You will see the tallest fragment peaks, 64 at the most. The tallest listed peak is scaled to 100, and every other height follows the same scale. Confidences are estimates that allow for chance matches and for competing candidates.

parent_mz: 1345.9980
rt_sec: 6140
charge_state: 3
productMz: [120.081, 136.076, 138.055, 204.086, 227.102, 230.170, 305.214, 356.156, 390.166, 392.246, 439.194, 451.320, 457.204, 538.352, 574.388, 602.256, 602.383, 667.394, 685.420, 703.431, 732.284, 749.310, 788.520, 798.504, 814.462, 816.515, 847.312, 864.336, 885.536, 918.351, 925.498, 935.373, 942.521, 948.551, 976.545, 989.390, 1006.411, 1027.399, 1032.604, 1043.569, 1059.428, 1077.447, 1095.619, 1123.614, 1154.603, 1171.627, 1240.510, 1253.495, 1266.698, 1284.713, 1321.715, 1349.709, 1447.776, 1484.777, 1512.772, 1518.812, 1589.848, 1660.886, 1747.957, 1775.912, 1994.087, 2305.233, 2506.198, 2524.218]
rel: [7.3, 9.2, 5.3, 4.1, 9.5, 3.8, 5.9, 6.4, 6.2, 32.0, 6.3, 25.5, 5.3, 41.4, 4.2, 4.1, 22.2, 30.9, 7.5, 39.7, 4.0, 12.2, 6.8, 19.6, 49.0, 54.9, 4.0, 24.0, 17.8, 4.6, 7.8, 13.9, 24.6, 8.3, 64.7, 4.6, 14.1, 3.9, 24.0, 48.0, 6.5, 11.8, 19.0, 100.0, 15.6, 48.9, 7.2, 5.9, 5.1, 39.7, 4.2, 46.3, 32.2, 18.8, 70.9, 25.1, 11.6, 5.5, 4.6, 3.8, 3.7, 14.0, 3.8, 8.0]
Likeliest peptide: [+304.2071]-SPLTIC[+57.0215]FPEYPGSNTYEDAAAYIQTQFESK[+304.2071] - 99%
Modified residues: a TMTpro tag on the N-terminus, carbamidomethylation on C6 and a TMTpro tag on K30; Elemental formula: C170[13C]14H273N37[15N]4O58S; Monoisotopic mass: 4034.9745 Da; Explained intensity: 83%; Bonds covered: 21 of 29; Protein: Guanine nucleotide-binding protein G(o) subunit alpha (Gnao1, P59215); Position in protein: 282-311; Measured neutral mass: 4034.972 Da
Explained peaks: imm F at 120.08, imm Y at 136.08, int(PE) at 227.10, tag ion at 305.21, int(PGSN) at 356.16, int(PEY) at 390.17, b1 at 392.25, y1 at 451.32, int(PGSNT) at 457.20, y2 at 538.35, a3 at 574.39, b3 at 602.38, y3 at 667.39, b4-H2O at 685.42, b4 at 703.43, a5 at 788.52, b5-H2O at 798.50, y4 at 814.46, b5 at 816.52, y5-NH3 at 925.50, y5 at 942.52, a6 at 948.55, b6 at 976.55, y6 at 1043.57, a7 at 1095.62, b7 at 1123.61, y7-NH3 at 1154.60, y7 at 1171.63, y8-H2O at 1266.70, y8 at 1284.71, a9 at 1321.72, b9 at 1349.71, y9 at 1447.78, a10 at 1484.78, b10 at 1512.77, y10 at 1518.81, y11 at 1589.85, y12 at 1660.89, y13 at 1775.91, y20-H2O at 2506.20, y20 at 2524.22

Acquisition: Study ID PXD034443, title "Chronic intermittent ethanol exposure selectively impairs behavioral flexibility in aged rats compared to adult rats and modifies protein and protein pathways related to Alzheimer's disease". Origin (species): Rattus norvegicus. The sample: material: hippocampus; time: aged (70 weeks old at start); tmt mix: ethanol gavage and water gavage rats; fraction: 17. The protein sample was treated with trypsin for digestion. Mass spectrometer: Q Exactive HF.